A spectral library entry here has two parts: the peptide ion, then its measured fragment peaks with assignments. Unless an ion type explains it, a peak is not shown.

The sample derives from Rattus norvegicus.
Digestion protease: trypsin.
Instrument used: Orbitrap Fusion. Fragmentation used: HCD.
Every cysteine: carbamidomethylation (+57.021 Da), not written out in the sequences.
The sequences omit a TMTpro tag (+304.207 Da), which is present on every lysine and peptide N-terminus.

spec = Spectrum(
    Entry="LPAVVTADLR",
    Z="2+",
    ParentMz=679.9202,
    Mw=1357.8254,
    mz=[141.102, 158.092, 169.097, 175.119, 201.123, 268.165, 271.176, 288.119, 288.203, 305.214, 367.234, 386.203, 387.187, 390.304, 403.230, 418.298, 468.281, 474.267, 515.351, 539.318, 558.288, 575.314, 586.388, 674.383, 685.457, 773.452, 784.525, 844.488, 924.515, 941.541, 1071.636],
    height=[1, 4, 5, 20, 2, 10, 7, 3, 100, 19, 5, 2, 1, 26, 2, 49, 2, 1, 1, 1, 1, 2, 9, 2, 11, 2, 4, 1, 1, 35, 4],
    annotation=["PA-CO internal", "y1-NH3", "PA internal", "y1", "VT internal", "PAV internal", "y2-NH3", "TAD internal", "y2", "whole tag", "PAVV internal", "y3-NH3", "VTAD internal", "a1", "y3", "b1", "PAVVT internal", "y4", "b2", "PAVVTA internal", "y5-NH3", "y5", "b3", "y6", "b4", "y7", "b5", "y8", "y9-NH3", "y9", "b8"]
)
Conf.: confident, 99%

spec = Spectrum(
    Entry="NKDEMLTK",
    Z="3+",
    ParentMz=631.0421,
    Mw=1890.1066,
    mz=[305.214, 419.257, 426.283, 451.320, 483.797, 548.318, 552.367, 613.838, 665.451, 670.380, 720.903, 796.492, 907.524, 925.534, 966.586, 1040.561, 1095.628],
    height=[74, 30, 10, 100, 74, 55, 86, 48, 41, 30, 9, 27, 10, 37, 12, 17, 11],
    annotation=["whole tag", "b1", "b2^2", "y1", "b3^2", "b4^2", "y2", "b5^2", "y3", "b6^2", "b7^2", "y4", "y5-H2O", "y5", "b3", "y6", "b4"]
)
Conf.: confident, 99%

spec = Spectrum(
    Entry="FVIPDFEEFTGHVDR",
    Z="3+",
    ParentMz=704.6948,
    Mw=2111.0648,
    mz=[120.081, 167.093, 175.119, 185.092, 195.088, 209.140, 213.087, 231.113, 235.108, 237.135, 241.082, 249.123, 259.092, 263.102, 263.640, 273.119, 277.118, 290.146, 292.151, 294.156, 296.135, 305.214, 342.675, 360.155, 389.214, 395.204, 406.161, 409.183, 416.209, 424.288, 452.283, 489.198, 509.247, 523.356, 526.273, 551.351, 583.295, 618.241, 636.440, 664.435, 684.342, 831.411, 876.515, 942.442, 960.453, 1023.583, 1071.486, 1089.496, 1236.564, 1351.591, 1448.644],
    height=[41, 2, 27, 10, 6, 2, 38, 2, 4, 3, 2, 8, 3, 2, 6, 2, 8, 7, 3, 3, 5, 6, 4, 14, 9, 2, 4, 2, 2, 11, 68, 10, 3, 13, 7, 100, 22, 3, 8, 66, 24, 24, 20, 4, 19, 2, 3, 10, 7, 4, 8],
    annotation=["F immonium", "GH-CO internal", "y1", "PD-CO internal", "GH internal", "HV-CO internal", "PD internal", "FT-H2O internal", "DF-CO internal", "HV internal", "EE-H2O internal", "FT internal", "EE internal", "DF internal", "y4^2", "y2-NH3", "FE internal", "y2", "y5^2", "GHV internal", "TGH internal", "whole tag", "y6^2", "PDF internal", "y3", "TGHV internal", "FEE internal", "GHVD internal", "y7^2", "a1", "b1", "PDFE internal", "y4-NH3", "a2", "y4", "b2", "y5", "PDFEE internal", "a3", "b3", "y6", "y7", "b5", "y8-H2O", "y8", "b6", "y9-H2O", "y9", "y10", "y11", "y12"]
)
Conf.: confident, 99%